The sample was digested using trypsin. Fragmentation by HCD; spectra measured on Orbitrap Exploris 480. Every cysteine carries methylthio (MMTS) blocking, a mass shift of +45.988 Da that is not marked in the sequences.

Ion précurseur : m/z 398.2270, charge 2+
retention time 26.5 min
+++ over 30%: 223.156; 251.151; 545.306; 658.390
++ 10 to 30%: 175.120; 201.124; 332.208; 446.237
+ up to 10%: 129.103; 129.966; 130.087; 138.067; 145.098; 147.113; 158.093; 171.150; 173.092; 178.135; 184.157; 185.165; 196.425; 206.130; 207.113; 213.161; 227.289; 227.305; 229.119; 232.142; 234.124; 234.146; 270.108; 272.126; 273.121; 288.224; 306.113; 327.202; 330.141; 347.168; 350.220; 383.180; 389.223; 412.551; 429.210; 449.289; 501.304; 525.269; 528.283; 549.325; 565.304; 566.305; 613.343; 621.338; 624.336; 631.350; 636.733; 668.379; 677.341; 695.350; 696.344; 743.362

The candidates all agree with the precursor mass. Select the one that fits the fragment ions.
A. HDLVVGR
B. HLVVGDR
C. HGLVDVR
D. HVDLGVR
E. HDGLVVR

B = HLVVGDR. Matched b and y ion counts: 4 for A, 9 for B, 3 for C, 3 for D and 3 for E.

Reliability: near certain
Ions assigned:
  175.120 y1
  347.168 y3
  446.237 y4
  545.306 y5
  658.390 y6
  251.151 b2
  350.220 b3
  449.289 b4
  621.338 b6
  158.093 y1-NH3
  273.121 y2-NH3
  330.141 y3-NH3
  429.210 y4-NH3
  528.283 y5-NH3
  332.208 b3-H2O
  223.156 a2
  389.223 precursor-H2O 2+
  185.165 internal-LV-CO
  213.161 internal-LV
  272.126 internal-VGD